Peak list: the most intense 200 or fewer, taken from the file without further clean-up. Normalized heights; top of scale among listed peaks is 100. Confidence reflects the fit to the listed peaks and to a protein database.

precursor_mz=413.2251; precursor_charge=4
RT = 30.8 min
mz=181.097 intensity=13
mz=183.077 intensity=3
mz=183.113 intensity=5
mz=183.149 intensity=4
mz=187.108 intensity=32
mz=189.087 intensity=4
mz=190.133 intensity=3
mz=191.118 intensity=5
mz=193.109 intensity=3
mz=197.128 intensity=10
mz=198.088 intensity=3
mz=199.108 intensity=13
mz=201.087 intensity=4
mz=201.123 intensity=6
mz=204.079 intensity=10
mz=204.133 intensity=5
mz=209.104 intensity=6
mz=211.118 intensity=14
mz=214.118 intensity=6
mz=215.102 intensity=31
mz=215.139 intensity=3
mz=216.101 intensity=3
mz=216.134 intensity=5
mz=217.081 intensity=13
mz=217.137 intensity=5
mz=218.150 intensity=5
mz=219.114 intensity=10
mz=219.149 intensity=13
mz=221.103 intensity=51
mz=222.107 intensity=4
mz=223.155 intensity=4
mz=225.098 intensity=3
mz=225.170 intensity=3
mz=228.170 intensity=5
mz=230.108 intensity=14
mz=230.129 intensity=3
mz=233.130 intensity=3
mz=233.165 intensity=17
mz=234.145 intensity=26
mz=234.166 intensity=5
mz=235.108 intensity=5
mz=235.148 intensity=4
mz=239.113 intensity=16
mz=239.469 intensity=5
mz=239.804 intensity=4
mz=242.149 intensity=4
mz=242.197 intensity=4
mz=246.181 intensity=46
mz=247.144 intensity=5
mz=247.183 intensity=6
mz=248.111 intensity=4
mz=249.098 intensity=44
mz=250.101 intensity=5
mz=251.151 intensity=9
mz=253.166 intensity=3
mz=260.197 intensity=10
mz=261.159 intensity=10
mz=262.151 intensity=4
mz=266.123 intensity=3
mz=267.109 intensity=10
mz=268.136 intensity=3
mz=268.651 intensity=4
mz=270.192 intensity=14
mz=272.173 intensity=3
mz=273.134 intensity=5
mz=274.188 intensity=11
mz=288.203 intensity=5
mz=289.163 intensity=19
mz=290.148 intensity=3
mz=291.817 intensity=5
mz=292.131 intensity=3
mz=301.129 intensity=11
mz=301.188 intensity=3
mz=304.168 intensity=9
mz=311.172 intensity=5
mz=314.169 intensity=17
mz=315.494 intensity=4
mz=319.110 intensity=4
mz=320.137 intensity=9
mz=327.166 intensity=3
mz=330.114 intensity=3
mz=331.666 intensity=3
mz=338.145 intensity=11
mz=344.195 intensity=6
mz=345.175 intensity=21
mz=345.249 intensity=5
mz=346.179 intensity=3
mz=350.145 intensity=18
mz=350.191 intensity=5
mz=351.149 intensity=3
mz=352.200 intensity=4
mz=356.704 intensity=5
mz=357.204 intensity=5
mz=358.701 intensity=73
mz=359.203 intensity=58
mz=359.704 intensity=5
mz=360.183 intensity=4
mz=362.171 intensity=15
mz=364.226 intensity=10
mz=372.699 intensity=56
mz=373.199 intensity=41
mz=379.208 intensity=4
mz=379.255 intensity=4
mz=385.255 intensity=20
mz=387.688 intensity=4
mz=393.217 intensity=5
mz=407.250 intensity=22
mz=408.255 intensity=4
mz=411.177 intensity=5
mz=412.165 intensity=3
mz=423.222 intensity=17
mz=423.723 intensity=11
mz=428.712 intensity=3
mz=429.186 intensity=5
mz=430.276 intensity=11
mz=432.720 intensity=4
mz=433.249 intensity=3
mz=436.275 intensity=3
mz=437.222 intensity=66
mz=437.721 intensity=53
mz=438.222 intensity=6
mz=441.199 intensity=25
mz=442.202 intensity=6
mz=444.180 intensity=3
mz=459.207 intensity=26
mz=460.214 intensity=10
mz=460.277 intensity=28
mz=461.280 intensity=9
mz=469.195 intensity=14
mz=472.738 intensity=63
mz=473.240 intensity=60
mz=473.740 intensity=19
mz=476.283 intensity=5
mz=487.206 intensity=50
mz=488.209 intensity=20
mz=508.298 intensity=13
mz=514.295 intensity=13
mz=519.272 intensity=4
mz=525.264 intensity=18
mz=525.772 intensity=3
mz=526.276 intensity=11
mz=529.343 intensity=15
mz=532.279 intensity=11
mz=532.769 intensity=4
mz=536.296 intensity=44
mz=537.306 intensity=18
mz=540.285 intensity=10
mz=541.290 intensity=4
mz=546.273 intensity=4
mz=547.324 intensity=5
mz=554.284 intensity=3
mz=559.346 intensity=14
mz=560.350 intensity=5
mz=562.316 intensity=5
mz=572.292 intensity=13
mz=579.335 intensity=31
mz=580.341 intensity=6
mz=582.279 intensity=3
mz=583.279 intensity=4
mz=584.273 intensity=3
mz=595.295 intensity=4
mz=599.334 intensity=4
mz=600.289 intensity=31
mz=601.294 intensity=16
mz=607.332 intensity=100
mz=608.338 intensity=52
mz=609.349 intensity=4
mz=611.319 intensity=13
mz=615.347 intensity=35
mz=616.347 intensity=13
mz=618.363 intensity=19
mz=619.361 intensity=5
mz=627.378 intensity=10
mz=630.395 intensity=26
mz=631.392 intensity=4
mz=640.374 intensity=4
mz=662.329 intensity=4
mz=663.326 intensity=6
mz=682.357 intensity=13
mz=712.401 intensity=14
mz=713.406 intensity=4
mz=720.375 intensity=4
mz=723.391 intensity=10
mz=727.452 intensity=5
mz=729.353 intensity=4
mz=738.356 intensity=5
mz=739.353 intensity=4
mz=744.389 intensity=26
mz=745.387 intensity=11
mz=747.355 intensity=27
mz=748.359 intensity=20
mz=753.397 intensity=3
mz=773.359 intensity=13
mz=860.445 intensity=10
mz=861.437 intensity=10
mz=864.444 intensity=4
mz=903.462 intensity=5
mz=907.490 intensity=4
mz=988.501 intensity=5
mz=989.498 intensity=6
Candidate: RLHEAHEAFVDVVK
How sure: 0.99
Chemical formula: C74H116N22O21 | Error: +1.7 ppm | Matched intensity: 36% | Bonds covered: 11 of 13 | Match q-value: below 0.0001 | Taxon: Leishmania mexicana | Order not fixed by the main ion series: R1-L2, V13-K14
Assigned peaks: {"246.18": "y2", "345.25": "y3", "460.28": "y4", "559.35": "y5", "270.19": "b2", "407.25": "b3", "204.13": "b3^2", "536.30": "b4", "268.65": "b4^2", "607.33": "b5", "304.17": "b5^2", "744.39": "b6", "372.70": "b6^2", "437.22": "b7^2", "291.82": "b7^3", "472.74": "b8^2", "315.49": "b8^3", "546.27": "b9^2", "228.17": "y2-18", "253.17": "b2-17", "519.27": "b4-17", "428.71": "b7-17^2", "242.20": "a2", "379.26": "a3", "508.30": "a4", "579.34": "a5", "314.17": "internal VDV", "320.14": "internal HEA-18", "338.15": "internal HEA", "362.17": "internal FVD", "247.18": "y2 isotope", "373.20": "b6^2 isotope", "408.26": "b3 isotope", "437.72": "b7^2 isotope", "438.22": "b7^2 2nd isotope", "461.28": "y4 isotope", "473.24": "b8^2 isotope", "473.74": "b8^2 2nd isotope", "560.35": "y5 isotope", "580.34": "a5 isotope", "608.34": "b5 isotope", "745.39": "b6 isotope"}

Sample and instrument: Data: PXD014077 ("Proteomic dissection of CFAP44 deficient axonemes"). Species sampled: Leishmania mexicana MHOM/GT/2001/U1103. The sample: strain: MHOM/GT/2001/U1103 Cas9 T7; material: flagellar skeletons (axonemes) of promastigotes; genotype: parental (Cas9 T7); extract: detergent- and salt-insoluble flagellar skeleton fraction. Proteins were digested with trypsin. The mass spectrometer used was Q Exactive, with HCD as the fragmentation method.